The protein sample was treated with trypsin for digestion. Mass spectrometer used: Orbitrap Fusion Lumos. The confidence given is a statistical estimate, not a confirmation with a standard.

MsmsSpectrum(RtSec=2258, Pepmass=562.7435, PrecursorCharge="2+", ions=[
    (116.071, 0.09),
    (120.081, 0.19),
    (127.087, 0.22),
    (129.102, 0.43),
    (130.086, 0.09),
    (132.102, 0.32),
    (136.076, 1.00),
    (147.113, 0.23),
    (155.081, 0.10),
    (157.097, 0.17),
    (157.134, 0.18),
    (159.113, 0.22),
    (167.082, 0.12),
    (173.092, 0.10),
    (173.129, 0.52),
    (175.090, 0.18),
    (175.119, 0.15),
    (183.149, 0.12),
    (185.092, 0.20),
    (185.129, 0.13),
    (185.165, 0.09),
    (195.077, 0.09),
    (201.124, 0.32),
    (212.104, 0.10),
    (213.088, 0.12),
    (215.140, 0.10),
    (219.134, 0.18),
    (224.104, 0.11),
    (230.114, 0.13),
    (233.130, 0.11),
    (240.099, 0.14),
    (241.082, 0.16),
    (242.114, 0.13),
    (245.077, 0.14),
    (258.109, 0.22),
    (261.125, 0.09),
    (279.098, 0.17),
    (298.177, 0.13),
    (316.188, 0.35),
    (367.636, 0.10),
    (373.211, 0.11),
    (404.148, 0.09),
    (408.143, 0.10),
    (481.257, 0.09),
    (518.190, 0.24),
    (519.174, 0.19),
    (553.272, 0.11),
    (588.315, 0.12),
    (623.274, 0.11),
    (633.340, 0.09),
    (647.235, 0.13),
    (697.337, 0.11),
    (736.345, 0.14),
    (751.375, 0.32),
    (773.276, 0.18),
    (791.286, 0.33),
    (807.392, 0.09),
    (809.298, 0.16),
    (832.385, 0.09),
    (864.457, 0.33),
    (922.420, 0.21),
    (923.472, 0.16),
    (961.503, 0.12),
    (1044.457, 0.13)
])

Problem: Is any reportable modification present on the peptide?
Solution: No modification to report.

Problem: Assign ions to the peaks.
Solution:
m/z 132.102: y1
m/z 136.076: Imm-Y
m/z 201.124: y2-H2O
m/z 219.134: y2
m/z 224.104: internal-SGP-H2O
m/z 230.114: a2
m/z 240.099: b2-H2O
m/z 241.082: b2-NH3
m/z 242.114: internal-SGP
m/z 258.109: b2
m/z 298.177: y3-H2O
m/z 316.188: y3
m/z 373.211: y4
m/z 404.148: b3-NH3
m/z 408.143: internal-EYD
m/z 518.190: b4-H2O
m/z 519.174: b4-NH3
m/z 647.235: b5-H2O
m/z 791.286: b7-H2O
m/z 809.298: b7

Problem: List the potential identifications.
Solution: QEYDESGPSI, probability 99%

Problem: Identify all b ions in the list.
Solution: b2 and b7.